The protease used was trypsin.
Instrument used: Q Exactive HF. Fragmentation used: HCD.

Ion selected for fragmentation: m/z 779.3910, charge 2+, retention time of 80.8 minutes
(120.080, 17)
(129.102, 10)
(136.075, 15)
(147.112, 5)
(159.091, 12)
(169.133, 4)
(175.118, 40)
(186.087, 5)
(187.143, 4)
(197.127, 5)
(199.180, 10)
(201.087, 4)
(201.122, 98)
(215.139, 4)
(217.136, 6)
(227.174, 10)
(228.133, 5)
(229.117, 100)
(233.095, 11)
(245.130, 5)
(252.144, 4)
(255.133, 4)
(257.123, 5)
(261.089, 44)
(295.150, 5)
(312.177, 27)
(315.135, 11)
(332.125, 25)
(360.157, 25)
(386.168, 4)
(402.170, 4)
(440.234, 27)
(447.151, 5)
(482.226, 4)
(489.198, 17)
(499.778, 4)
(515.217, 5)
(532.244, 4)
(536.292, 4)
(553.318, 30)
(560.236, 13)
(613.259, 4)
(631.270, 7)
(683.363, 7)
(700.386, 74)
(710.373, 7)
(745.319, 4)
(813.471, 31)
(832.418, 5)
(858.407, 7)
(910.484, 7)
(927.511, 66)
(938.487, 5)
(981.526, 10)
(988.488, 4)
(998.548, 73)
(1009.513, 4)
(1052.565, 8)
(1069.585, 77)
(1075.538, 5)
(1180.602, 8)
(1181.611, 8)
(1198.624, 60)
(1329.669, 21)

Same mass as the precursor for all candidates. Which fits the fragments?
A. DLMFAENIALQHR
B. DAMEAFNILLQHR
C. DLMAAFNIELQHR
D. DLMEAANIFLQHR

Select D (DLMEAANIFLQHR). Totals of matched b and y ions: 8 for A, 5 for B, 8 for C and 18 for D.

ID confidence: very high, 99%
Peak identities:
  120.080 imm(F)
  175.118 y1
  186.087 int. AN
  201.087 int. EA
  201.122 a2
  217.136 int. LM-CO
  228.133 int. NI
  229.117 b2
  233.095 int. ME-CO
  245.130 int. LM
  257.123 int. AAN
  261.089 int. ME
  295.150 y2-NH3
  312.177 y2
  332.125 int. MEA
  360.157 b3
  386.168 int. EAAN
  440.234 y3
  489.198 b4
  499.778 y8^2
  532.244 a5
  536.292 y4-NH3
  553.318 y4
  560.236 b5
  613.259 b6-H2O
  631.270 b6
  683.363 y5-NH3
  700.386 y5
  745.319 b7
  813.471 y6
  910.484 y7-NH3
  927.511 y7
  981.526 y8-NH3
  998.548 y8
  1052.565 y9-NH3
  1069.585 y9
  1181.611 y10-NH3
  1198.624 y10
  1329.669 y11